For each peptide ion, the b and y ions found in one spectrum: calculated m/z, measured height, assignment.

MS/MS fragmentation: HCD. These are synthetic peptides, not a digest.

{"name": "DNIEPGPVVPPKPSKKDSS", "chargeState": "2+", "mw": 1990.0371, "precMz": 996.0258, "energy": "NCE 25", "x": [230.077, 343.161, 436.204, 472.204, 683.390, 748.384, 760.428, 822.399, 824.949, 842.475, 881.491, 899.989, 921.468, 938.512, 943.505, 973.531, 1070.584, 1169.652, 1365.774, 1519.848], "h": [125, 143, 36, 107, 36, 89, 999, 36, 107, 36, 36, 71, 143, 143, 54, 18, 500, 36, 18, 54], "assignment": ["b2+", "b3+", "y4+", "b4+", "y13++", "y7+", "y15++", "b8+", "y16++", "b16++", "y17++", "b17++", "b9+", "y18++", "b18++", "y9+", "y10+", "y11+", "y13+", "y15+"]}

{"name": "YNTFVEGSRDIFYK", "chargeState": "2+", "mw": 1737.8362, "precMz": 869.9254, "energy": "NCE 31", "x": [147.113, 278.114, 310.176, 379.161, 457.245, 526.230, 570.329, 585.265, 625.298, 641.807, 680.848, 731.372, 788.394, 841.457, 928.489, 985.510, 1054.495, 1114.553, 1169.522, 1213.621, 1282.606, 1360.690, 1429.675, 1461.737, 1592.738], "h": [579, 841, 946, 579, 421, 105, 315, 105, 53, 53, 263, 473, 315, 105, 53, 736, 53, 999, 579, 789, 263, 421, 683, 368, 315], "assignment": ["y1+", "b2+", "y2+", "b3+", "y3+", "b4+", "y4+", "b10++", "b5+", "b11++", "y11++", "y12++", "y13++", "y6+", "y7+", "y8+", "b9+", "y9+", "b10+", "y10+", "b11+", "y11+", "b12+", "y12+", "b13+"]}

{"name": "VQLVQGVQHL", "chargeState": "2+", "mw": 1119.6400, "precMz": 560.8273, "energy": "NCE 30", "x": [132.102, 228.134, 269.161, 341.218, 397.219, 440.287, 447.264, 496.288, 511.293, 553.309, 625.367, 681.368, 780.436, 893.520], "h": [90, 999, 200, 420, 100, 60, 20, 40, 40, 260, 40, 220, 440, 719], "assignment": ["y1+", "b2+", "y2+", "b3+", "y3+", "b4+", "y8++", "y4+", "y9++", "y5+", "b6+", "y6+", "y7+", "y8+"]}

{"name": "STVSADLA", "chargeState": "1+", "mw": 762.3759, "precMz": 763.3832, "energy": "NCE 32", "x": [189.087, 203.139, 288.155, 375.187, 446.225, 561.251], "h": [999, 535, 714, 785, 250, 892], "assignment": ["b2+", "y2+", "b3+", "b4+", "b5+", "b6+"]}

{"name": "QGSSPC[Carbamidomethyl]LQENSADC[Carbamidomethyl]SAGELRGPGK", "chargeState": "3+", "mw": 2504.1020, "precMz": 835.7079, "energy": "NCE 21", "x": [360.151, 759.852, 824.373, 888.402, 944.945, 1024.960, 1073.486, 1117.002, 1160.518], "h": [200, 100, 699, 500, 200, 100, 999, 200, 100], "assignment": ["b4+", "y15++", "y16++", "y17++", "y18++", "y19++", "y20++", "y21++", "y22++"]}

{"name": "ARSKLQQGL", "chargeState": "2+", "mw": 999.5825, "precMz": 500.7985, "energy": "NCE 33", "x": [132.102, 189.123, 228.146, 315.178, 317.182, 342.711, 406.741, 435.251, 443.272, 556.357, 684.415, 812.474], "h": [250, 310, 180, 110, 250, 210, 180, 140, 360, 470, 999, 90], "assignment": ["y1+", "y2+", "b2+", "b3+", "y3+", "b6++", "b7++", "b8++", "b4+", "b5+", "b6+", "b7+"]}

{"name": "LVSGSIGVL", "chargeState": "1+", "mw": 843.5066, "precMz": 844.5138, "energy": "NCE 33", "x": [213.160, 231.170, 288.192, 300.192, 357.213, 401.276, 444.245, 557.329, 614.351, 713.419], "h": [646, 259, 200, 223, 505, 235, 717, 235, 999, 306], "assignment": ["b2+", "y2+", "y3+", "b3+", "b4+", "y4+", "b5+", "b6+", "b7+", "b8+"]}

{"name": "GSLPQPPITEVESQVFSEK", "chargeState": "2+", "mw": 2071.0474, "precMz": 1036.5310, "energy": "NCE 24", "x": [258.145, 355.198, 363.187, 483.256, 510.256, 580.309, 609.324, 790.446, 795.406, 824.415, 907.962, 953.457, 964.504, 1020.536, 1052.526, 1119.604, 1181.568, 1282.616, 1492.753, 1589.806, 1717.864, 1814.917], "h": [20, 30, 30, 140, 40, 20, 20, 30, 999, 30, 809, 20, 100, 10, 20, 10, 20, 60, 70, 480, 10, 20], "assignment": ["b3+", "b4+", "y3+", "b5+", "y4+", "b6+", "y5+", "b8+", "y14++", "y7+", "y16++", "y8+", "y17++", "b10+", "y9+", "b11+", "y10+", "y11+", "y13+", "y14+", "y15+", "y16+"]}

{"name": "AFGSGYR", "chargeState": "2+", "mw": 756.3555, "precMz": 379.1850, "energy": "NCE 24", "x": [175.119, 219.113, 276.134, 343.666, 395.204, 482.236, 539.257, 686.326], "h": [20, 120, 20, 70, 40, 80, 999, 60], "assignment": ["y1+", "b2+", "b3+", "y6++", "y3+", "y4+", "y5+", "y6+"]}

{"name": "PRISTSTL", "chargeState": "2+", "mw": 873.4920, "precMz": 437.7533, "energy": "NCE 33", "x": [132.102, 233.150, 254.161, 367.245, 454.277, 555.325, 642.357, 743.405], "h": [999, 440, 100, 190, 220, 270, 539, 519], "assignment": ["y1+", "y2+", "b2+", "b3+", "b4+", "b5+", "b6+", "b7+"]}